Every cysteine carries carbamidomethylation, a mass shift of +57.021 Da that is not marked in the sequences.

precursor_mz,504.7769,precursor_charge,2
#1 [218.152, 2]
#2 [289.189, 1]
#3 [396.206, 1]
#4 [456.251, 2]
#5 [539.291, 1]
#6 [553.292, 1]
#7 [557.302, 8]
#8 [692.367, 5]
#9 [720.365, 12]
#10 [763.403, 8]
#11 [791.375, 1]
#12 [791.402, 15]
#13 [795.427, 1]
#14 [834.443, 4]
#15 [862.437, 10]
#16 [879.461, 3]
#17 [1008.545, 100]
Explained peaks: y2 = 218.152, y3 = 289.189, b7++ = 396.206, b4 = 456.251, b5-H2O = 539.291, y5 = 553.292, b5 = 557.302, a6 = 692.367, b6 = 720.365, a7 = 763.403, b7 = 791.402, y7 = 795.427, a8 = 834.443, b8 = 862.437, prec = 1008.545
Ranking:
1. GRIETYAAK, 99%
Modified residues: none
Calculated monoisotopic mass: 1007.5400 Da
Matched intensity: 98%
Bond coverage: 6 of 8
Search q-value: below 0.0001
Protein's organism: Akkermansia muciniphila
Observed mass: 1007.539 Da
Order taken from the database: G1-R2, I3-E4

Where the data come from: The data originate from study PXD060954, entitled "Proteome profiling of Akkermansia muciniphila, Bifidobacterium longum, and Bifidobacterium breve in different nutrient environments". Sample source (organism): Akkermansia muciniphila ATCC BAA-835. Experimental condition: strain: ATCC BAA-835; treatment: monoculture; medium: BHI base medium; material: cell pellet; time: 24 h. Proteins were proteolysed with trypsin. Instrument of acquisition: timsTOF Pro.